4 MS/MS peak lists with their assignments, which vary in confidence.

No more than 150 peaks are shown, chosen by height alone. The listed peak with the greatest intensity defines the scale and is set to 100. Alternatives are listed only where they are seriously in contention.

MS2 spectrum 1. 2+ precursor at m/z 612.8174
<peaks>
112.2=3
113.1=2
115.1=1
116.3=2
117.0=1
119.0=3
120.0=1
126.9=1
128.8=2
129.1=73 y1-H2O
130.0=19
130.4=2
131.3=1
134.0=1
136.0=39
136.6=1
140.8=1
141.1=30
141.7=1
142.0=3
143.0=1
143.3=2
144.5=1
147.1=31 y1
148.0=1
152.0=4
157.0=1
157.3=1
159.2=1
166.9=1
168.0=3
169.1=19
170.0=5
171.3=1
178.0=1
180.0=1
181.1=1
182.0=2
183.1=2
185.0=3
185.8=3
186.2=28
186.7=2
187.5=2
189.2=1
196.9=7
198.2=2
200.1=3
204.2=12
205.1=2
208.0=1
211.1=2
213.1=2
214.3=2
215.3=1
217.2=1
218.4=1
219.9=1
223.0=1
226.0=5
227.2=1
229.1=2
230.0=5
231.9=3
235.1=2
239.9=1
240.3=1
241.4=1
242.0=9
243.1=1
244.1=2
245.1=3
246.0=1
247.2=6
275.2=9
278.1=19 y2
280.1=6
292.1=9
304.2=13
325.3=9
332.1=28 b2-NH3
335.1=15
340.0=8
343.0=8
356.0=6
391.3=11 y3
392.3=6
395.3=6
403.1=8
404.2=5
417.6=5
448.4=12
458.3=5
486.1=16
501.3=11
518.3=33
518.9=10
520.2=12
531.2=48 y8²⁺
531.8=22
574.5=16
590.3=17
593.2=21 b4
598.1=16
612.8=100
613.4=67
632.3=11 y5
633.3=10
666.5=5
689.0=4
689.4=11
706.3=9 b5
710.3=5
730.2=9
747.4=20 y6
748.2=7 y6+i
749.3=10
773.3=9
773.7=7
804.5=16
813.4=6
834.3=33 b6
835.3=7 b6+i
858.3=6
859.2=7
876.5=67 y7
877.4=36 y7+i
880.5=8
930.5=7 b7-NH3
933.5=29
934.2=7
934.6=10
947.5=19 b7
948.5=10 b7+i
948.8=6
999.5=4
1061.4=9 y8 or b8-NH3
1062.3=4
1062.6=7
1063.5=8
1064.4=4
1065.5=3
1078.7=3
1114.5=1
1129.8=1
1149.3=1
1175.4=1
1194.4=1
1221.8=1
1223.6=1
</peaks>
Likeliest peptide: YK[Carbamidomethyl]EDIQLMK
Confidence in the match: doubtful, 30%
Next best: YKED[Carbamidomethyl]IQLMK (doubtful, 30%); YKE[Carbamidomethyl]DIQLMK (doubtful, 10%)

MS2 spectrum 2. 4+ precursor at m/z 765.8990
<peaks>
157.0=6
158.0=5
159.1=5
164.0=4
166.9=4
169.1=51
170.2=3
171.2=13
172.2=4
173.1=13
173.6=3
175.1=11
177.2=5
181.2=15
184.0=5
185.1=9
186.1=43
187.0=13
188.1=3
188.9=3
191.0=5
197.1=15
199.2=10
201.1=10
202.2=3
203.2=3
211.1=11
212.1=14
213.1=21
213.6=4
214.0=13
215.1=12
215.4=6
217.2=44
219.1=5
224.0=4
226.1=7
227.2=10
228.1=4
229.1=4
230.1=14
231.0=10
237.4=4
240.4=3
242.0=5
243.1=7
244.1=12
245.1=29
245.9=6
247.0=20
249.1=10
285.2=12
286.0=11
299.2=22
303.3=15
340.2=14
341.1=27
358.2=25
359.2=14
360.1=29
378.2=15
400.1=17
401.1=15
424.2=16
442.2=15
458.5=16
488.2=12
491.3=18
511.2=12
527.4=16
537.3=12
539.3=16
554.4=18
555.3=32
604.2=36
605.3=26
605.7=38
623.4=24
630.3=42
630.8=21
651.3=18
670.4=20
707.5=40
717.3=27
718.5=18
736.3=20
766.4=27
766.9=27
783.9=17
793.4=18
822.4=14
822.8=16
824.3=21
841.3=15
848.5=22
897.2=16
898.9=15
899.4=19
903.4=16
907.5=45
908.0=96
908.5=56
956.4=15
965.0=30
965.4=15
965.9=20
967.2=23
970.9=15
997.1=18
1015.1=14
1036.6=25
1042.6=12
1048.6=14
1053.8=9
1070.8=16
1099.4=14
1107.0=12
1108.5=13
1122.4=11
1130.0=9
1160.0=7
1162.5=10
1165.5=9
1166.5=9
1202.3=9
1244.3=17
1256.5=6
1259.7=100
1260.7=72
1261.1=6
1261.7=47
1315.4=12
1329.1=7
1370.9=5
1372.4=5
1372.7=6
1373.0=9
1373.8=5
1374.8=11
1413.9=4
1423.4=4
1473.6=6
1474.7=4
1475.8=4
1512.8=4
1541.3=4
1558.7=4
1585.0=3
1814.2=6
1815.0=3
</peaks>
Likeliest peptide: unknown

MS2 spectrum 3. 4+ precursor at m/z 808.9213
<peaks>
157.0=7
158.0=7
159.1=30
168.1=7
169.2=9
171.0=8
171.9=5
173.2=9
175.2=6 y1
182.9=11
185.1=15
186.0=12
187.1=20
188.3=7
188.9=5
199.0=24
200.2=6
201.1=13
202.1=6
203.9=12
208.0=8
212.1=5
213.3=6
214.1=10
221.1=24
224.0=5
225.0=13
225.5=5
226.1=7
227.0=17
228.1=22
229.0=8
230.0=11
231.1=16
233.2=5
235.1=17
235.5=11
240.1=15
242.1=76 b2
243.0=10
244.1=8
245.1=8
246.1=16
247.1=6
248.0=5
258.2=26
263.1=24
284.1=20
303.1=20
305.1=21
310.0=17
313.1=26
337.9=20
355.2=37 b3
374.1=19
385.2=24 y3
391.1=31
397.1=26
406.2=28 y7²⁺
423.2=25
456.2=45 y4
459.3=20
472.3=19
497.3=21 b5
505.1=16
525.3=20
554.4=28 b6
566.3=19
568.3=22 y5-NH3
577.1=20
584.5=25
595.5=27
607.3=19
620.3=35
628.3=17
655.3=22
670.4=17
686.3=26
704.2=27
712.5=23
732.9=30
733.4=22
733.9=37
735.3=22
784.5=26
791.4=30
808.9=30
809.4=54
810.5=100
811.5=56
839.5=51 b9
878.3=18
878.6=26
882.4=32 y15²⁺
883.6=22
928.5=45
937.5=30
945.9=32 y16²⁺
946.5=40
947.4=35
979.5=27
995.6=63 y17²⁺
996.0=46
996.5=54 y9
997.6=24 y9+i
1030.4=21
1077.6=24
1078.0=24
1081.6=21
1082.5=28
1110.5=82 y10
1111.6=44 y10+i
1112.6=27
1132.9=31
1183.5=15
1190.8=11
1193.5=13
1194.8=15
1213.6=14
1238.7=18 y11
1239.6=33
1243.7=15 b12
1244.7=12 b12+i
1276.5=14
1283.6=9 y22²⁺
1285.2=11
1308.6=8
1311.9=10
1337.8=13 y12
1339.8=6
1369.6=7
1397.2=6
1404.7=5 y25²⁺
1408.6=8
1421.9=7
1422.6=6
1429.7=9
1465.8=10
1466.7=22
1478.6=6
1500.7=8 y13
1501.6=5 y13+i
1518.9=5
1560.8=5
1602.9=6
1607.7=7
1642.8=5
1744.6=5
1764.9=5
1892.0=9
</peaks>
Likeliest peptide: IQLAAGIDGIQYVQFDYVKNGQPEQ[Deamidated]APLR
Confidence in the match: leaning, 70%

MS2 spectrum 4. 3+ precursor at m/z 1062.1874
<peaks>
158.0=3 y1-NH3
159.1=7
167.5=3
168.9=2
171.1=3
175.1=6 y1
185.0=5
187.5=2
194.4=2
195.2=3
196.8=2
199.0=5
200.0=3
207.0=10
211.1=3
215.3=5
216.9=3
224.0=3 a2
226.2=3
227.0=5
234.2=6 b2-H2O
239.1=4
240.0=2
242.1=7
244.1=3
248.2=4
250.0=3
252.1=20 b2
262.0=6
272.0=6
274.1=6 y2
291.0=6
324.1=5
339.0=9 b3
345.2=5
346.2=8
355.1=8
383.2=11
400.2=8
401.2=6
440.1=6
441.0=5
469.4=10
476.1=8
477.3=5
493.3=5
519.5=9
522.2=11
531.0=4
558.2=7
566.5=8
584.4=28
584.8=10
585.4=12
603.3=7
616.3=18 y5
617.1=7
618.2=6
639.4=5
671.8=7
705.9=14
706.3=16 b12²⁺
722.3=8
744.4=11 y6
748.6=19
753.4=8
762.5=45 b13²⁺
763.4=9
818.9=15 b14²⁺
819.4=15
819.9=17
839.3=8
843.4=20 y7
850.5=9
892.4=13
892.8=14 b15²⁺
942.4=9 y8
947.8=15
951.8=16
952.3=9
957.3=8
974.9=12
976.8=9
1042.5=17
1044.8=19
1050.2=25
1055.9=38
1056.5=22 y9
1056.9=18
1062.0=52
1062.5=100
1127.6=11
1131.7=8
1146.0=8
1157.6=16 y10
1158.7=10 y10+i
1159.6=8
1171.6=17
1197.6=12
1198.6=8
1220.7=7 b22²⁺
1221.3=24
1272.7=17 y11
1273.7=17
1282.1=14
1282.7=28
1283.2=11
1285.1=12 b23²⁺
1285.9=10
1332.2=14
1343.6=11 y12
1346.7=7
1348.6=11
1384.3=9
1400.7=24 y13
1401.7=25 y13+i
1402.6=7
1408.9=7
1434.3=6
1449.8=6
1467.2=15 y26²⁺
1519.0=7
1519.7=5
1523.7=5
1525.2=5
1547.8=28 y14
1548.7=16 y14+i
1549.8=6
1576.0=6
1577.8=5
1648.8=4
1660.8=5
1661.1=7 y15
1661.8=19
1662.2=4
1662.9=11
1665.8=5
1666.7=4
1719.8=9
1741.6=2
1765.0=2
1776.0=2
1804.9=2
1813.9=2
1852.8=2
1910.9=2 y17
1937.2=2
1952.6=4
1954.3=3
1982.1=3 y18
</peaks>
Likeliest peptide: HNSEKAQEMFAHLLFGADTNVVQPMNVR with an M+1 precursor
Confidence in the match: confident, 99%
Mods: none
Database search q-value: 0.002
Order not fixed by the main ion series: H1-N2, E4-F10, P24-N26

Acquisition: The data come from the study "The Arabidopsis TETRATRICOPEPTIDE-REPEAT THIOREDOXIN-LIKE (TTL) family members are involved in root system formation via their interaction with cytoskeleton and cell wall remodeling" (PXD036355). The sample under study is from Arabidopsis thaliana. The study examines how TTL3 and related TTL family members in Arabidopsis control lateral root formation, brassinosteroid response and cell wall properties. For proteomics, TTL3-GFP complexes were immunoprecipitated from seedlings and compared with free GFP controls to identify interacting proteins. Proteolytic enzyme: trypsin. Data were collected on Orbitrap Fusion. Expect fragment mass errors of up to 0.5 m/z.